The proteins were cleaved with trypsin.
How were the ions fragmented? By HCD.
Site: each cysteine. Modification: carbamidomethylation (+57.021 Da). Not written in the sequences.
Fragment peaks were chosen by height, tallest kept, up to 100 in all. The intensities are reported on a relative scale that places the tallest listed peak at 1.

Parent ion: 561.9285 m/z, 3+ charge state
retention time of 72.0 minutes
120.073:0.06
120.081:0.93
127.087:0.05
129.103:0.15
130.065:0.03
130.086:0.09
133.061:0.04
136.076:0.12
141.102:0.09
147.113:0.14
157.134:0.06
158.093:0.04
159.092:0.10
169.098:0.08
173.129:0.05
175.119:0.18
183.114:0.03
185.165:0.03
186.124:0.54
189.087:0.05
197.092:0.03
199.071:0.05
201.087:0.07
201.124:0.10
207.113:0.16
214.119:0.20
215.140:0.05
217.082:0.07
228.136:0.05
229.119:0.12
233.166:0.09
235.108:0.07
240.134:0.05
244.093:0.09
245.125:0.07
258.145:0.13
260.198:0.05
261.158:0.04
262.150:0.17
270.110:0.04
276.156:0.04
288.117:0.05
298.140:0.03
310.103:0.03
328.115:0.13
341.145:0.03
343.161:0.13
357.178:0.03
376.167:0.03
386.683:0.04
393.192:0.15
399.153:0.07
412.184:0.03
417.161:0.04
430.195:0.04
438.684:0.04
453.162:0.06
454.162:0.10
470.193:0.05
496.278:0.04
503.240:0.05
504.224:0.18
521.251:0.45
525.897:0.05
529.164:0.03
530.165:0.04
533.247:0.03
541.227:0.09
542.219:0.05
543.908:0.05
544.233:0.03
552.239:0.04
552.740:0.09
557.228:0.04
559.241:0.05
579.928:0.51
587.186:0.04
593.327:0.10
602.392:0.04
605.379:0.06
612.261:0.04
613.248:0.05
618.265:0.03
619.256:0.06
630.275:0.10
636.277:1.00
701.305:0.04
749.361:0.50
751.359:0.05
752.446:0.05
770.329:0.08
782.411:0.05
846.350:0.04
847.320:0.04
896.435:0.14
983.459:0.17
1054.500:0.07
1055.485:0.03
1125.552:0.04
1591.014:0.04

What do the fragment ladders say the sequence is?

The precursor at m/z 561.9285 with charge 3+ has a neutral mass of 1682.764 Da.

y series, read from the C-terminus, starting from water plus a proton (19.018):
y1 175.119: +156.101 = R
y2 262.150: +87.031 = S
y3 393.192: +131.042 = M
y4 521.251: +128.059 = Q
y5 636.277: +115.026 = D
y6 749.361: +113.084 = L/I
y7 896.435: +147.074 = F
y8 983.459: +87.024 = S
y9 1054.500: +71.041 = A
y10 1125.552: +71.052 = A
MH+ - last y ion: 558.22 = a gap, not read here

In the b series, reading runs from the N-terminus and begins at a proton (1.007):
b2 214.119: +213.112 = possibly G + R, or N + V
b3 343.161: +129.042 = E
b4 430.195: +87.034 = S
b5 559.241: +129.046 = E
b6 630.275: +71.034 = A
b7 701.305: +71.030 = A

That gives [213.112 Da]ESEAASFLDQMSR; these steps do not settle the rest. Any L could be I.

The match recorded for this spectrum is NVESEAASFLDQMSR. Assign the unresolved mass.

NV weighs 213.111, for the gap of 213.112.
Whole peptide: calculated 1682.757 Da, measured 1682.764.

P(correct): 99%
Fragment annotation: 636.277 (y5); 120.081 (immonium F); 186.124 (a2); 749.361 (y6); 521.251 (y4); 214.119 (b2); 175.119 (y1); 504.224 (y4-17); 983.459 (y8); 262.150 (y2); 207.113 (int(SF-28)); 393.192 (y3); 896.435 (y7); 343.161 (b3); 229.119 (int(VE)); 201.124 (int(VE-28)); 630.275 (b6); 541.227 (b5-18); 244.093 (int(DQ)); 233.166 (int(FL-28)); 770.329 (b8-18); 245.125 (y2-17); 217.082 (int(ES)); 201.087 (int(EA)); 1054.500 (y9); 235.108 (int(SF)); 619.256 (y5-17); 503.240 (y4-18); 559.241 (b5); 189.087 (int(ES-28)); 613.248 (b6-17); 199.071 (int(ES-18)); 288.117 (int(SEA)); 701.305 (b7); 1125.552 (y10); 430.195 (b4); 261.158 (int(FL)); 158.093 (y1-17); 612.261 (b6-18); 417.161 (int(ESEA)); 270.110 (int(SEA-18)); 197.092 (b2-17); 618.265 (y5-18); 376.167 (y3-17); 412.184 (b4-18); 357.178 (int(LDQ))